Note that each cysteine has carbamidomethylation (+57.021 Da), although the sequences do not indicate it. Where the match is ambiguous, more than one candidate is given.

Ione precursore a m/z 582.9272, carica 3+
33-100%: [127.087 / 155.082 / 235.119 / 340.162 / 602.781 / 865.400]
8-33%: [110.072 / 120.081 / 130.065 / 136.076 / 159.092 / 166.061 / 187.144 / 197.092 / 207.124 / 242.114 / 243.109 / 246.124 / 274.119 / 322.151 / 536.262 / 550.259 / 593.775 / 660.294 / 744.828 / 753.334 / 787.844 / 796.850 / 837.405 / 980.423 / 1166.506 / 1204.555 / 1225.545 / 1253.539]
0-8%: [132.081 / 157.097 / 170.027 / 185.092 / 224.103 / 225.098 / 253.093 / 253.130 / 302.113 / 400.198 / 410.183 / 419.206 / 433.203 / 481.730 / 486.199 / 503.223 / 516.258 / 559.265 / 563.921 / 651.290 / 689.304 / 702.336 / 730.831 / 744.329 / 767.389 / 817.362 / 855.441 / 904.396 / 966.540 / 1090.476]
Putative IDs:
1. GPSWDPFRDWYPHS [0.99]
Precursor mass error: +0.6 ppm
Protein: Heat shock protein beta-1 (HSPB1, P04792)
Residues whose order the peaks leave open: P6-D9, H13-S14
Fragment assignments: 127.087 [a2] | 340.162 [y3] | 602.781 [y9(2+)] | 155.082 [b2] | 235.119 [PH internal] | 865.400 [PFRDWY internal] | 796.850 [y12(2+)] | 110.072 [Imm-H] | 136.076 [Imm-Y] | 159.092 [Imm-W] | 322.151 [y3-H2O] | 243.109 [y2] | 593.775 [y9-H2O(2+)] | 242.114 [b3] | 207.124 [PH-CO internal] | 753.334 [y11(2+)] | 660.294 [y10(2+)] | 246.124 [SW-CO internal] | 120.081 [Imm-F] | 744.828 [y11-NH3(2+)] | 1204.555 [y9] | 787.844 [y12-H2O(2+)] | 274.119 [SW internal] | 1090.476 [y8-NH3] | 185.092 [PS internal] | 225.098 [y2-H2O] | 157.097 [PS-CO internal] | 744.329 [b12-NH3(2+)] | 486.199 [PSWD internal] | 516.258 [DPFR internal] | 702.336 [PFRDW internal] | 563.921 [y13(3+)] | 302.113 [WD internal] | 224.103 [b3-H2O] | 689.304 [y5] | 419.206 [FRD internal] | 651.290 [y10-H2O(2+)] | 410.183 [b4-H2O] | 503.223 [y4]

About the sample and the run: Source organism: Homo sapiens. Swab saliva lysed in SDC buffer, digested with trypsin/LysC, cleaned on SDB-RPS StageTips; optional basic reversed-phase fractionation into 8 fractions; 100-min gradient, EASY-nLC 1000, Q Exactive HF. Experimental condition: material: saliva; clinical group: healthy; fraction: 6. Peptide fragmentation: HCD.